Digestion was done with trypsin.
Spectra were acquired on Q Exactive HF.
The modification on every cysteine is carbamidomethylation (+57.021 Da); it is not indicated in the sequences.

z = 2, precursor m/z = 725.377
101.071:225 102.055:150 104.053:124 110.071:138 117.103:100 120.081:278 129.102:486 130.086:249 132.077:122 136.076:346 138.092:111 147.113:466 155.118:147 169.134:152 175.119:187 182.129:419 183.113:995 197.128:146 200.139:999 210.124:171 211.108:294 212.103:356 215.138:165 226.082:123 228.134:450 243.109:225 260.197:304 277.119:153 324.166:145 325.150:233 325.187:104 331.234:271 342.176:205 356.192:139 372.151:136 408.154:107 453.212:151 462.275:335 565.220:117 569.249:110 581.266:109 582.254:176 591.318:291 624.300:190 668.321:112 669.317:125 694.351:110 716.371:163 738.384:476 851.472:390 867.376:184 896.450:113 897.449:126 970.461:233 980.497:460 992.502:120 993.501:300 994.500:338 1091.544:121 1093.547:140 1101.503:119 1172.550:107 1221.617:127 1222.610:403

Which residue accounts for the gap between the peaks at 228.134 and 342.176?
Difference 114.042, in line with asparagine (N) (residue mass 114.043).

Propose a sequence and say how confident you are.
{"QVNQELFEMALK": "near certain, 99%"}

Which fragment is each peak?
- a1, 101.071
- immonium E, 102.055
- immonium M, 104.053
- immonium F, 120.081
- y1-18, 129.102
- y1-17, 130.086
- y1, 147.113
- a2, 200.139
- b2-18, 210.124
- b2-17, 211.108
- b2, 228.134
- internal NQ, 243.109
- y2, 260.197
- internal FE, 277.119
- b3-18, 324.166
- b3-17, 325.150
- y3, 331.234
- b3, 342.176
- internal NQE, 372.151
- b4-17, 453.212
- y4, 462.275
- b5-18, 581.266
- b5-17, 582.254
- y5, 591.318
- b6-18, 694.351
- parent-18(2+), 716.371
- y6, 738.384
- y7, 851.472
- b8-18, 970.461
- y9-17, 1091.544
- b9-18, 1101.503
- b10-18, 1172.550
- y10, 1222.610

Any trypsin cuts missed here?
No.